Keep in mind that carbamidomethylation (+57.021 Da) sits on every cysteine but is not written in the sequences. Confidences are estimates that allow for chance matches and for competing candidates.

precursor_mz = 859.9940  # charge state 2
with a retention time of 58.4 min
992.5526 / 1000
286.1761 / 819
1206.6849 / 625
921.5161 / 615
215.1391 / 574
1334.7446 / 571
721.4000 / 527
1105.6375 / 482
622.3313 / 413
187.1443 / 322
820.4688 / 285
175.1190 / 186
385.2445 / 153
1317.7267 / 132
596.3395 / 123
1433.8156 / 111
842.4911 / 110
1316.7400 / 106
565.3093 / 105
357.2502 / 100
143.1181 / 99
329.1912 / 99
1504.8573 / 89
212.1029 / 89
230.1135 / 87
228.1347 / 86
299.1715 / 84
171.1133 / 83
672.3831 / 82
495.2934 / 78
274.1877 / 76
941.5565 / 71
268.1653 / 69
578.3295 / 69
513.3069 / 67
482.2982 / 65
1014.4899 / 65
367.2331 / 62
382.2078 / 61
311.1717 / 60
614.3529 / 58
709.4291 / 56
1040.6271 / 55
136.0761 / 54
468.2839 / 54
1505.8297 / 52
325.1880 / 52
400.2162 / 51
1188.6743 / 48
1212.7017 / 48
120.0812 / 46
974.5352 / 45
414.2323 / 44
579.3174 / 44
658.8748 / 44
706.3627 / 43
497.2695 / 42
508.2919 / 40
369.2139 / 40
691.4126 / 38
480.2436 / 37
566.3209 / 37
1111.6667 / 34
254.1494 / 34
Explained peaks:
175.1190 y1 +R
274.1877 y2 +V
508.2919 y4 +SF
565.3093 y5 +G
622.3313 y6 +G
721.4000 y7 +V
820.4688 y8 +V
921.5161 y9 +T
992.5526 y10 +A
1105.6375 y11 +L
1206.6849 y12 +T
1334.7446 y13 +Q
1433.8156 y14 +V
1504.8573 y15 +A
215.1391 b2 +TL
286.1761 b3 +A
385.2445 b4 +V
513.3069 b5 +Q
614.3529 b6 +T
974.5352 y10-H2O
1188.6743 y12-H2O
1316.7400 y13-H2O
1317.7267 y13-NH3
658.8748 y13-H2O++
268.1653 b3-H2O
367.2331 b4-H2O
495.2934 b5-H2O
596.3395 b6-H2O
709.4291 b7-H2O
187.1443 a2
357.2502 a4
143.1181 internal AV-CO
171.1133 internal AV
212.1029 internal QT-H2O
228.1347 internal VQ
230.1135 internal QT
299.1715 internal AVQ
400.2162 internal AVQT
414.2323 internal QTLA
120.0812 imm. F
Best match: TLAVQTLATVVGGSFVR, very strong
Elemental formula: C77H131N21O23
Explained intensity: 87%
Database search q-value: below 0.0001
From protein: Probable transcriptional regulatory protein (FRAAL2159, Q0RNS8)
Species: Frankia alni
Measured neutral mass: 1717.973 Da

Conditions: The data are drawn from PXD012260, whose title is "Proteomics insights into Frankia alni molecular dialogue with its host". The sample is from Frankia alni ACN14a. Sample details: strain: ACN14a. The protease here was trypsin. Data were collected on Q Exactive.